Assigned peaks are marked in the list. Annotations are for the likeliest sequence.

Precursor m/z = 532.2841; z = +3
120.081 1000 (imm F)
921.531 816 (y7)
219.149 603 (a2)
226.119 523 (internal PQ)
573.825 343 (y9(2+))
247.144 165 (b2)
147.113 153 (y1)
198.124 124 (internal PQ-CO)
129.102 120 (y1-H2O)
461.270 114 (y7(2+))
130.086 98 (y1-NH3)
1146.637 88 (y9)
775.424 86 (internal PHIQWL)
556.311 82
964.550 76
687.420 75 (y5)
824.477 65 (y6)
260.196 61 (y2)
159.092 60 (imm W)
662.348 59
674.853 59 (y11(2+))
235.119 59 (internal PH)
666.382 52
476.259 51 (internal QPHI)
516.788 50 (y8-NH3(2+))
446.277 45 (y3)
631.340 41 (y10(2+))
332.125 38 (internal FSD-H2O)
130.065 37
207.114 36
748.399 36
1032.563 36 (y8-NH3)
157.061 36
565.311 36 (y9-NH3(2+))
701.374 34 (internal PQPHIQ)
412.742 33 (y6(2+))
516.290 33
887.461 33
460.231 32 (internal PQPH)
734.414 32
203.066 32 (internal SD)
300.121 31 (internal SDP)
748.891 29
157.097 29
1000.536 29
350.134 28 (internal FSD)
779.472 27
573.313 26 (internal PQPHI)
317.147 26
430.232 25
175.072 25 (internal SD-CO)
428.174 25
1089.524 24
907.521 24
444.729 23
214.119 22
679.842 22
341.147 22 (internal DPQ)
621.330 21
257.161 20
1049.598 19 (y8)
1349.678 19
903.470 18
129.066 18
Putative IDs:
#1 VFSDPQPHIQWLK - 0.99
Modifications: none | Chemical formula: C76H111N19O19 | Precursor error: +0.1 ppm | Bond coverage: 10 of 12 | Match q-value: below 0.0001 | Residues the ladder does not order: V1-F2, I9-Q10
Apparently also in the isolation window: VGGALTVTAFK (2+), giving 157.097 b2, 214.119 b3, 666.382 y6, 779.472 y7, 907.521 y9, 964.550 y10

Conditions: The sample was prepared from Dicentrarchus labrax. Protease: trypsin. Mass spectrometer: Orbitrap Exploris 480.